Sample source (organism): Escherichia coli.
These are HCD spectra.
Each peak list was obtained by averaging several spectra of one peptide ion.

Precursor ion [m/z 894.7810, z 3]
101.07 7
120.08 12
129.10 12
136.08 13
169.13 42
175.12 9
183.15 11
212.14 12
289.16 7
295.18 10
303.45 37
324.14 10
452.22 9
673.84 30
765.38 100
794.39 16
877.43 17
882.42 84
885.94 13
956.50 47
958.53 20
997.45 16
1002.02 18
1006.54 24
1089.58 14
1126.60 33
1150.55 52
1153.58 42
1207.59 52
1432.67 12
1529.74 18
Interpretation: WHLTQQVIM[Oxidation]PPQPIDPWFYGGR (99%)
Monoisotopic mass: 2681.3213 Da
Taxon: Escherichia coli
Ions assigned:
y13++: 765.38
y7: 882.42
y10: 1207.59
b9: 1153.58
b8: 1006.54
y13: 1529.74
b6: 794.39
y8: 997.45
b9-CH4SO: 1089.58
Imm-Y: 136.08
Imm-F: 120.08
b2: 324.14
y1: 175.12
y4: 452.22
Imm-Q: 101.07
y3: 289.16